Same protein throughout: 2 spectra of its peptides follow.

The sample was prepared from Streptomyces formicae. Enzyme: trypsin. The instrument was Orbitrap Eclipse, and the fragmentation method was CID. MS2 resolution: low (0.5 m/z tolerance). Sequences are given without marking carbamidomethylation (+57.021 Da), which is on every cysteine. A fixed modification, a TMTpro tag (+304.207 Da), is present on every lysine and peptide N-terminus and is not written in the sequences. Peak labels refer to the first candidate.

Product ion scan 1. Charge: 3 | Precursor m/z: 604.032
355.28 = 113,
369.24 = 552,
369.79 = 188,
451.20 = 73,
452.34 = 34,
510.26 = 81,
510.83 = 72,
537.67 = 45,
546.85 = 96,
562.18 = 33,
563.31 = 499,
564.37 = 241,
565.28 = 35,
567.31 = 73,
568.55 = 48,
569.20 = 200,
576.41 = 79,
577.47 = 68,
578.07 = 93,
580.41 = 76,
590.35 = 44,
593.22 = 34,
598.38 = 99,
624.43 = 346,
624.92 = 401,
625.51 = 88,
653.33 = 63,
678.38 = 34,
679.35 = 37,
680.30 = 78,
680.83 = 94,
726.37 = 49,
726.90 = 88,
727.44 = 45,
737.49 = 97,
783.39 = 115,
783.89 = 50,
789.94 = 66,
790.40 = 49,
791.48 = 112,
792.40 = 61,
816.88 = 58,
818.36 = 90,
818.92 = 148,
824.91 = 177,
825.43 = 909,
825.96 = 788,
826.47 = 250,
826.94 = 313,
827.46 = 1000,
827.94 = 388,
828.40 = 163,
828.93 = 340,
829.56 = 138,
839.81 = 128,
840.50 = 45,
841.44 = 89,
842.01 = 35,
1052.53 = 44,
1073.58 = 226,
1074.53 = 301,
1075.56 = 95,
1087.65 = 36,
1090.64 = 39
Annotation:
  369.24 b1^2
  510.26 b4^2
  563.31 y5
  564.37 y5+i
  598.38 precursor-H2O^3
  624.43 b6^2
  678.38 y6
  726.90 b8^2
  737.49 b1
  783.39 b9^2
  791.48 y7
  792.40 y7+i
  818.92 b10^2
  1073.58 y10
Leading candidate: KPGQIDGFLAR
Confidence in the match: 0.99

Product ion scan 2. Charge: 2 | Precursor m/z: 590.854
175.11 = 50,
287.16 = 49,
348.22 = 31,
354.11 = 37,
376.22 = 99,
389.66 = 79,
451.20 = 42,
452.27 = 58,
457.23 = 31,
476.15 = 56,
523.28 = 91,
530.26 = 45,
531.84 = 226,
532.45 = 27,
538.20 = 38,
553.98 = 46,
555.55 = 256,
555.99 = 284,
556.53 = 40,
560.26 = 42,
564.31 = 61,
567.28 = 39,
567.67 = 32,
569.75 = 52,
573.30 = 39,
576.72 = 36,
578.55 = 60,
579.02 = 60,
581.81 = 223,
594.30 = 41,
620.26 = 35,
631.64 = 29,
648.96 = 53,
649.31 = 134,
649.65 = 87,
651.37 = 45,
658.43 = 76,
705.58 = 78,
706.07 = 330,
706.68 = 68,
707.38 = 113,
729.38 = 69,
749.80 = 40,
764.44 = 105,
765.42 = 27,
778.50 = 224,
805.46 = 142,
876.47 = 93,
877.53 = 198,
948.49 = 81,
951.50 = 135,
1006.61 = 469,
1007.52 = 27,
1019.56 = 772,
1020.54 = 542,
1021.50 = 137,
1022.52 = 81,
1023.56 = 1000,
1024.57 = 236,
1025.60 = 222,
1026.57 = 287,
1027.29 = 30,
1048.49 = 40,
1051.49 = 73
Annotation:
  175.11 y1
  287.16 y2-NH3
  348.22 a1
  376.22 b1
  457.23 y4-NH3
  523.28 b2
  581.81 precursor-H2O^2
  594.30 b3
  658.43 y6
  707.38 b4
  778.50 b5
  805.46 y7
  877.53 b6
  1006.61 b7
  1007.52 b7+i
Leading candidate: AFALAVER
Confidence in the match: 0.99

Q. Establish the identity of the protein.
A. 4-hydroxyphenylpyruvate dioxygenase (KY5_6719, A0A291QJN3).

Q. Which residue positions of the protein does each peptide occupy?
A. AFALAVER (92-99), KPGQIDGFLAR (228-238).

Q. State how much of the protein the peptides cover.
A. Residue count: 19 covered of 354 total (5%).